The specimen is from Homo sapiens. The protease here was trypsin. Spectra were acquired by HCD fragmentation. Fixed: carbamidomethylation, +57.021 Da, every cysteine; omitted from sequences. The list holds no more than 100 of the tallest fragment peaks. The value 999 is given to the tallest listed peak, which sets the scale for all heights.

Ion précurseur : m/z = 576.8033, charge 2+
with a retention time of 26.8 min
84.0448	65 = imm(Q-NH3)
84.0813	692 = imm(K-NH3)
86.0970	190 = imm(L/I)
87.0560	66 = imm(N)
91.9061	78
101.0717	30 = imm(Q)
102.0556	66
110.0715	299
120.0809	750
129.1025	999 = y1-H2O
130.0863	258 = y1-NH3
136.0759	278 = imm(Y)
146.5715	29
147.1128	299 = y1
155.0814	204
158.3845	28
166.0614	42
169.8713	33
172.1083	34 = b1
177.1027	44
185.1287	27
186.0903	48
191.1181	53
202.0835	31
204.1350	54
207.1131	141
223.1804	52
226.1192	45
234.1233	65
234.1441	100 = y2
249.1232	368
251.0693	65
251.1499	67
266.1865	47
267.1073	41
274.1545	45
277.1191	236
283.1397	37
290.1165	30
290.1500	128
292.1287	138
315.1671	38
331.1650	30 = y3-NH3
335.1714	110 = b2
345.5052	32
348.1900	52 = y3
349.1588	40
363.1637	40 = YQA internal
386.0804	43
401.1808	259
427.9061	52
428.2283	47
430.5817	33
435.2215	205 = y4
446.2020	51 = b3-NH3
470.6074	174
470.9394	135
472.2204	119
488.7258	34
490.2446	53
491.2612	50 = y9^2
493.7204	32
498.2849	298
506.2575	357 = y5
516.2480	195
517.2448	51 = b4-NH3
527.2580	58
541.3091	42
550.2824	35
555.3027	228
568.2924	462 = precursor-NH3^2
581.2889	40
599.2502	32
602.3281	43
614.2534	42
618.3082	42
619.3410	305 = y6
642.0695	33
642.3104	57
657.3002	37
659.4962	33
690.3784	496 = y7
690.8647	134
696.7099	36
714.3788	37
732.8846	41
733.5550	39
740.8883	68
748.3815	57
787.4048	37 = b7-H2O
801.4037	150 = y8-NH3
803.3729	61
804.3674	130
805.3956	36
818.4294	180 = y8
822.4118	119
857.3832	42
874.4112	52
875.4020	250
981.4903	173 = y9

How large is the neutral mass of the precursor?
Multiplying (m/z − 1.00728) by 2 gives a neutral mass of 1151.592 Da.

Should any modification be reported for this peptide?
Yes. To be listed: carbamylation on the N-terminus.

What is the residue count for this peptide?
Residue count: 10.

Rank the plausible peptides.
(carb)-KYQAIASNSK (prob. 99%)